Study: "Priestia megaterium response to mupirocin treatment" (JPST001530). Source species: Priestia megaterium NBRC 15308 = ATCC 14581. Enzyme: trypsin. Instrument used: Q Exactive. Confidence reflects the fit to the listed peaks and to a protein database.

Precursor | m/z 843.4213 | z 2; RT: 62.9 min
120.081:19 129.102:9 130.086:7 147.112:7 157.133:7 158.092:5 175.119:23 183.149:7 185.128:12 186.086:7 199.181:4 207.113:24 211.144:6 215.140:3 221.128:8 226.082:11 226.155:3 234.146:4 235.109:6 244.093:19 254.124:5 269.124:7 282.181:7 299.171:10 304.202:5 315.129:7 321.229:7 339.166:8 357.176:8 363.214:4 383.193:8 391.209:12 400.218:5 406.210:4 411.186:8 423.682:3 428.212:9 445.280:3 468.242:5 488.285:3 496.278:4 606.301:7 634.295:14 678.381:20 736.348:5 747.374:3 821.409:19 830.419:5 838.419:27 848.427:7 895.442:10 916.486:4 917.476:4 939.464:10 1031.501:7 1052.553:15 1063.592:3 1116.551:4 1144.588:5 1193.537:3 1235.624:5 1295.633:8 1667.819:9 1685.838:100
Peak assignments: 175.119: y1 +R; 838.419: y7; 939.464: y8 +T; 1052.553: y9 +I; 1295.633: y11 +NE; 235.109: b2 +SF; 391.209: b3 +R; 634.295: b5 +NE; 747.374: b6 +I; 848.427: b7 +T; 1116.551: b10 +PGN; 158.092: y1-17; 406.210: y3-17; 830.419: b7-18; 207.113: a2; 363.214: a3; 606.301: a5; 1685.838: p; 269.124: internal-PGN; 339.166: internal-NEI-18; 357.176: internal-NEI; 120.081: immonium F
ID: SFRNEITPGNFTFR
Reliability: firm
Matched intensity: 52%
Backbone bonds with an ion: 7 of 13
From protein: Glycine--tRNA ligase (glyS, A0A0B6AN91)
Species: Priestia megaterium
Observed mass: 1684.828 Da